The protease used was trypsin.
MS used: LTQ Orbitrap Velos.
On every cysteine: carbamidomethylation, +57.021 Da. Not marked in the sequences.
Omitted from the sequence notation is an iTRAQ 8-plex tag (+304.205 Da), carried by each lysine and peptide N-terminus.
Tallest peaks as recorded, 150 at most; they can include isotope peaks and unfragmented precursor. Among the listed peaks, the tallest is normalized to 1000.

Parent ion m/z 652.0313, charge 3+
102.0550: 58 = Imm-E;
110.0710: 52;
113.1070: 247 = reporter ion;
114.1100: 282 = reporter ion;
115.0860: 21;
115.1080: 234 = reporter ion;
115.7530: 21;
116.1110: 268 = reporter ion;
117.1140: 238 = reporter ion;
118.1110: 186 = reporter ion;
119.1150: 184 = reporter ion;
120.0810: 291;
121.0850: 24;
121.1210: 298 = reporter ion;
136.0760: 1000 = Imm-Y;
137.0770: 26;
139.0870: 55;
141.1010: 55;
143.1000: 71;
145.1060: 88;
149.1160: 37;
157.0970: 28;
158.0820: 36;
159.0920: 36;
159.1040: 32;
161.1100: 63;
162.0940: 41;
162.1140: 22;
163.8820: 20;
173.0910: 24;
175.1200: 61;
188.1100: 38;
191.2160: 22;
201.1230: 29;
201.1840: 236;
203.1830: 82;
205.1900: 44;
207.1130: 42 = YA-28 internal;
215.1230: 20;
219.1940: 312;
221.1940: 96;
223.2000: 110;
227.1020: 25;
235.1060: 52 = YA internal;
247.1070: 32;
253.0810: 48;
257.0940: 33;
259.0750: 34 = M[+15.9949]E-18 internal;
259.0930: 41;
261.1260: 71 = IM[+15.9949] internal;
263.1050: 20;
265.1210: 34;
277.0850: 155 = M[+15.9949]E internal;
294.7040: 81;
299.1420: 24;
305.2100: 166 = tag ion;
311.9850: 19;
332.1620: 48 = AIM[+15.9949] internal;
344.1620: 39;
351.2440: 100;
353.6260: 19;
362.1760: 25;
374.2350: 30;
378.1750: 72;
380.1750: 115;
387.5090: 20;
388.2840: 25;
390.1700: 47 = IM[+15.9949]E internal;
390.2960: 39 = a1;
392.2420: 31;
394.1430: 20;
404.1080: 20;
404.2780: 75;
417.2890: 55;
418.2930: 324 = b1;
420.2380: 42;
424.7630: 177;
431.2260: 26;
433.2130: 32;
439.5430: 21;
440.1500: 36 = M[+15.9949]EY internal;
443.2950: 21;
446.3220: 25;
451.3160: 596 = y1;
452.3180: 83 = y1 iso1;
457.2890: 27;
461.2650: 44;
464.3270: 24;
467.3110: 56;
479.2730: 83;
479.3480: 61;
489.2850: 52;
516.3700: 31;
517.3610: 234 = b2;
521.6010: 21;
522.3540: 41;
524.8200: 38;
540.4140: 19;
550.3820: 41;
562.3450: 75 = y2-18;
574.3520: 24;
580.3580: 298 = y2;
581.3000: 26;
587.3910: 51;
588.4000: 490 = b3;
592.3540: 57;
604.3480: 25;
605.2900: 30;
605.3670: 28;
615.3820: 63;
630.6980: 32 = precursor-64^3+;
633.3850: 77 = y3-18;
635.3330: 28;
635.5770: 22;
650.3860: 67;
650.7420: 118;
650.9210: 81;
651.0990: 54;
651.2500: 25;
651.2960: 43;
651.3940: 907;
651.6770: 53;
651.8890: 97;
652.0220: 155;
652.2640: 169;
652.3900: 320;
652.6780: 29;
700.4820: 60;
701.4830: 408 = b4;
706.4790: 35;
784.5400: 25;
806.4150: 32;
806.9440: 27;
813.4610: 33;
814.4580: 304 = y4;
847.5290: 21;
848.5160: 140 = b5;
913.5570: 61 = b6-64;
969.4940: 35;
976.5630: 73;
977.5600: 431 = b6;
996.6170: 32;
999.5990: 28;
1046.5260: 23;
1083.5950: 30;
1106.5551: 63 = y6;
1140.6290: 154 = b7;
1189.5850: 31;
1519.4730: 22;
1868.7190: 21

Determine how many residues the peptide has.
A total of 11 residues.

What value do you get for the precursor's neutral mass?
By the relation M = (m/z − 1.00728) × 3, M is 1953.072 Da.

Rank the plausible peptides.
#1 IVAIM[+15.9949]EYYAEK (0.99)

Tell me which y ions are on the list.
y1, y2, y4 and y6.

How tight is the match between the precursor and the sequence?
The expected m/z is 652.0320, making the error -1.1 ppm.

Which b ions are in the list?
b1, b2, b3, b4, b5, b6 and b7.

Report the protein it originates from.
Fungal lipase-type domain-containing protein (PHATRDRAFT_47650, B7G4E7), residues 1278 to 1288.